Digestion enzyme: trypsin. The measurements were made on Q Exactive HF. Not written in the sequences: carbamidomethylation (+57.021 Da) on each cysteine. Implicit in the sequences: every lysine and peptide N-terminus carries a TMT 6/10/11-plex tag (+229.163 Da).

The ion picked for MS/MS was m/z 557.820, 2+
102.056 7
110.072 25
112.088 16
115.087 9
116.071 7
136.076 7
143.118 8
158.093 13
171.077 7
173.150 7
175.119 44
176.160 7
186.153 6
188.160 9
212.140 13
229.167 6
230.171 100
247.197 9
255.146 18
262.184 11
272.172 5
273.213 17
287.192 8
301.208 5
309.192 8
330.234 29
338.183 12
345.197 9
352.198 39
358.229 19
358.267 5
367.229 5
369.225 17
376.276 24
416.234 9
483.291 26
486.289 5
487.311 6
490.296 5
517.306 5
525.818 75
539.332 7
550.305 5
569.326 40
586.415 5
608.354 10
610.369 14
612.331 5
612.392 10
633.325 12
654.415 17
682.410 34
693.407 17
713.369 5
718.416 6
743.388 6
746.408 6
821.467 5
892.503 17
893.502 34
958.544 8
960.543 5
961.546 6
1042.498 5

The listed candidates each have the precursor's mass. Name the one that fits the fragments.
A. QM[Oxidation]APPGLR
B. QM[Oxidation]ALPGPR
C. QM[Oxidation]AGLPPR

(C)
Ion types: b and y; matched: 4 for A, 5 for B and 8 for C.

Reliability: secure
Peak identities:
intact tag	230.171
prec-CH4SO++	525.818
y1	175.119
b4-CH4SO	569.326
y3-NH3	352.198
b5-CH4SO	682.410
a1	330.234
b1	358.229
y2-NH3	255.146
y7-CH4SO	693.407
y3	369.225
immonium R-NH3	112.088
y6	610.369
y1-NH3	158.093
b4	633.325
y5	539.332
b5	746.408
a5	718.416
y2	272.172